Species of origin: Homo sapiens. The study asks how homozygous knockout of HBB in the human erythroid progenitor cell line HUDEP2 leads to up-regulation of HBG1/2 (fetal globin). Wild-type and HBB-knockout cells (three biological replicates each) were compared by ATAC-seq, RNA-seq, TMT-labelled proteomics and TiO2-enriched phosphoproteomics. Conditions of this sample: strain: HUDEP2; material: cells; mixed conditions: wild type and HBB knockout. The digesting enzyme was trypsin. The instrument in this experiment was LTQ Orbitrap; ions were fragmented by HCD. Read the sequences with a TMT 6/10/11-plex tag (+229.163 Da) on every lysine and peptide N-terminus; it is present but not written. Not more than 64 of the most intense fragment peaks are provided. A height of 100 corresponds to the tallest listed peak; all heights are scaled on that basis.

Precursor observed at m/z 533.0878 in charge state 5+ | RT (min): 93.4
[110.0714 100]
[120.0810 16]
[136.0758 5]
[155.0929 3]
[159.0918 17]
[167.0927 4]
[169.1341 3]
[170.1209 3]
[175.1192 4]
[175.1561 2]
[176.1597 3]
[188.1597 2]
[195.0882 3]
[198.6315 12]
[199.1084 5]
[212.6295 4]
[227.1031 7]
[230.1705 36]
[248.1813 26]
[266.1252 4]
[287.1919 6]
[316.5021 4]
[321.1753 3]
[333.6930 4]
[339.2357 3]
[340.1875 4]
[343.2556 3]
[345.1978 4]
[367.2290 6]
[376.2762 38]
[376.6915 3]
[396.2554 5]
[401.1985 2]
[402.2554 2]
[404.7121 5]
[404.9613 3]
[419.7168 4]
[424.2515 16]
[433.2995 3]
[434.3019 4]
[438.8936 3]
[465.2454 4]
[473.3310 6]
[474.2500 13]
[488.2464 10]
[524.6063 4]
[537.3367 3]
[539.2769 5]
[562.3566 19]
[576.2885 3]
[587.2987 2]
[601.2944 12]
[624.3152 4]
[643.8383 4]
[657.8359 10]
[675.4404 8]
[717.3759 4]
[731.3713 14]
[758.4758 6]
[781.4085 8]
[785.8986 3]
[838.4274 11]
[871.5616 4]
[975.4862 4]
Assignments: 376.2762 -> y1 +K; 562.3566 -> y2 +W; 675.4404 -> y3 +L; 287.1919 -> b1 +G; 424.2515 -> b2 +H; 212.6295 -> b2++; 537.3367 -> b3 +L; 333.6930 -> b4++ +E; 781.4085 -> b5 +N(deam); 838.4274 -> b6 +G; 419.7168 -> b6++; 975.4862 -> b7 +H; 488.2464 -> b7++; 601.2944 -> b9++ +PE; 401.1985 -> b9+++; 657.8359 -> b10++ +L; 438.8936 -> b10+++; 731.3713 -> b11++ +F; 576.2885 -> b13+++ +HQ; 758.4758 -> y4-CH4SO; 871.5616 -> y5-CH4SO; 396.2554 -> a2; 167.0927 -> int GH-CO; 195.0882 -> int GH; 199.1084 -> int PE-CO; 227.1031 -> int PE; 266.1252 -> int HQ; 340.1875 -> int PEL; 624.3152 -> int PELFH; 110.0714 -> imm(H); 120.0810 -> imm(F); 159.0918 -> imm(W); 230.1705 -> cleaved tag
Potential peptides: {"GHLEN(deam)GHPELFHQLM(ox)LWK": "98%"}
Mods: deamidation on N5 and oxidation on M15 | Mass error: +3.3 ppm | Matched intensity: 72% | Source protein: Gem-associated protein 5 (GEMIN5, Q8TEQ6) | Protein positions: 912-929 | Residues the ladder does not order: P8-E9, H12-Q13, L14-M15